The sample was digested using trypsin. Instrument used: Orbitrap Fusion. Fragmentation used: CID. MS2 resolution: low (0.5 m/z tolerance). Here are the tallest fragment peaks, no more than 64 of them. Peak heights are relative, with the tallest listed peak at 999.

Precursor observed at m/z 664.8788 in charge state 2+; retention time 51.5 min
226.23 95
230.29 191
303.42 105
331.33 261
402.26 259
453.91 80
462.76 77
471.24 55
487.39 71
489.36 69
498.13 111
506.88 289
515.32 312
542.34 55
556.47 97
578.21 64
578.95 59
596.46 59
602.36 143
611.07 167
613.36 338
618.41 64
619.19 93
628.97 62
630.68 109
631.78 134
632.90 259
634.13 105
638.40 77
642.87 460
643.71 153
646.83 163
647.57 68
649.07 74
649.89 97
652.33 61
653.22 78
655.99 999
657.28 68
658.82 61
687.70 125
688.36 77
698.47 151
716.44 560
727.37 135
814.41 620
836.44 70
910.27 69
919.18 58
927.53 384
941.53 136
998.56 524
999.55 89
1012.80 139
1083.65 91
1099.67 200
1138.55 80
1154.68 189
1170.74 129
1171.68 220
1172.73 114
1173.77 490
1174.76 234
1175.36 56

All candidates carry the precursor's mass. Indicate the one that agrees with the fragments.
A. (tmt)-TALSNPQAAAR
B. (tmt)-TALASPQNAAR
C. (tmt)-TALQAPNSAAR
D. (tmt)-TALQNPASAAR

A. The counts of b and y ions that match are 14 for A, 10 for B, 10 for C and 10 for D.

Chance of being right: 99%
Ions assigned: 613.36 = y6; 727.37 = y7; 814.41 = y8; 927.53 = y9; 998.56 = y10; 331.33 = b1; 402.26 = b2; 515.32 = b3; 602.36 = b4; 716.44 = b5; 941.53 = b7; 1083.65 = b9; 1154.68 = b10; 596.46 = y6-NH3; 698.47 = b5-H2O; 487.39 = a3; 688.36 = a5; 655.99 = parent-H2O^2; 999.55 = y10 M+1